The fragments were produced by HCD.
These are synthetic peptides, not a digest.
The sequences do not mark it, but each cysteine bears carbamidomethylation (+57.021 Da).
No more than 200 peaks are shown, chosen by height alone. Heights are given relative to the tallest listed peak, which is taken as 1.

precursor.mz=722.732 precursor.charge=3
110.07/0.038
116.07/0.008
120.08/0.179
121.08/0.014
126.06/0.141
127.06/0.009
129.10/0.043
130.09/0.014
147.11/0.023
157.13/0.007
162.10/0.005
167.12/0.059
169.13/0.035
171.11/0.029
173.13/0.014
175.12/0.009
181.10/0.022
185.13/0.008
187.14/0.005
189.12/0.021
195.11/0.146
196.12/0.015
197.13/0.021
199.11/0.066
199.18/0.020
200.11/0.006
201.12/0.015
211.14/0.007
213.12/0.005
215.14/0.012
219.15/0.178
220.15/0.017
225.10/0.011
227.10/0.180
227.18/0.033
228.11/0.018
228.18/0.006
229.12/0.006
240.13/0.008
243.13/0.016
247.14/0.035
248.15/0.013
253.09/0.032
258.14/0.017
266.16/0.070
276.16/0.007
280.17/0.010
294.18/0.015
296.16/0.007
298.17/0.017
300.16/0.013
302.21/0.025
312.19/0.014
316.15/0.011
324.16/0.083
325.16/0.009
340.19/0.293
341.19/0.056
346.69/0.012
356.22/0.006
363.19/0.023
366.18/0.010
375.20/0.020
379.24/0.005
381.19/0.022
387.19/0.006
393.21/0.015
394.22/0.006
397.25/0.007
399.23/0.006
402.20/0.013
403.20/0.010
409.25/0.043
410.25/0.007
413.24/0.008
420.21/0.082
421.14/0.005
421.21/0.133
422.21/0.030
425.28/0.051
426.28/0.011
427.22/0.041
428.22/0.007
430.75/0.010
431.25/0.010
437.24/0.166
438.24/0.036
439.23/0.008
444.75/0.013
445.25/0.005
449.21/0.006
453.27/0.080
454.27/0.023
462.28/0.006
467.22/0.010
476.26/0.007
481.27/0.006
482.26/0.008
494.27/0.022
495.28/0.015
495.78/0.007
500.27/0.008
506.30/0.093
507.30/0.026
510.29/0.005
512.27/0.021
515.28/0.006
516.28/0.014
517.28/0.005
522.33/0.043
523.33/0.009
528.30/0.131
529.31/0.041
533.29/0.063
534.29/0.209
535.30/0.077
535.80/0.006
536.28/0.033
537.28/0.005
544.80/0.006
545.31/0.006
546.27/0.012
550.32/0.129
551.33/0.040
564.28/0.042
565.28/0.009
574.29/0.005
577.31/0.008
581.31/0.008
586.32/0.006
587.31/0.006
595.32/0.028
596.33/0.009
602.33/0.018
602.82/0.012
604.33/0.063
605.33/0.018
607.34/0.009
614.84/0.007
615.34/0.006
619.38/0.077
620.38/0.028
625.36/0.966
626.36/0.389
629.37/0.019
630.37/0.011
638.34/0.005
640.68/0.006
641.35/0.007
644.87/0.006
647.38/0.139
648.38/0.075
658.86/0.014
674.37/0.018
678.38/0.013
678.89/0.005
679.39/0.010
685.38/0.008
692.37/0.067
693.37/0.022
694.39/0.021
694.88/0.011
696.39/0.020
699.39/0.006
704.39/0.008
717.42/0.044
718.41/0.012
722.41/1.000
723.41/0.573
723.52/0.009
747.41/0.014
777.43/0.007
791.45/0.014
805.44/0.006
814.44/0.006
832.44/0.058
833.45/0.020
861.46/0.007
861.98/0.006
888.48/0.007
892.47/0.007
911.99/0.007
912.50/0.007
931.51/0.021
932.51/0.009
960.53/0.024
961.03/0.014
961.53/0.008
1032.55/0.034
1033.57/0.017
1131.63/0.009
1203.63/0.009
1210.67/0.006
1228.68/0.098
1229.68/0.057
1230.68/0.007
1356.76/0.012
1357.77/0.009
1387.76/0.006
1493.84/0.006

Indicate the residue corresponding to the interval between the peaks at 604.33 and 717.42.
The difference is 113.09, which corresponds to leucine or isoleucine (L/I), residue mass 113.08.

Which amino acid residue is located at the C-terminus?
Lysine, i.e. K.

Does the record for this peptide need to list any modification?
The answer is no.

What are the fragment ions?
147.11	y1 +K
276.16	y2 +E
363.19	y3 +S
420.21	y4 +G
533.29	y5 +I
604.33	y6 +A
717.42	y7 +L
832.44	y8 +D
931.51	y9 +V
1032.55	y10 +T
1131.63	y11 +V
1228.68	y12 +P
614.84	y12 2+
678.89	y13 2+ +K
1493.84	y14 +H
747.41	y14 2+
960.53	y18 2+
247.14	b2 +VF
129.10	y1-H2O
130.09	y1-NH3
258.14	y2-H2O
402.20	y4-H2O
515.28	y5-H2O
586.32	y6-H2O
587.31	y6-NH3
1210.67	y12-H2O
219.15	a2
110.07	imm H
120.08	imm F
121.08	imm F 13C
220.15	a2 13C
248.15	b2 13C
605.33	y6 13C
932.51	y9 13C
1229.68	y12 13C
1230.68	y12 13C2

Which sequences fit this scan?
1. VFPTLDHKPVTVDLAIGSEK - confident

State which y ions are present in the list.
y1, y2, y3, y4, y5, y6, y7, y8, y9, y10, y11, y12, y13, y14 and y18.

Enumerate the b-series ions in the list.
b2.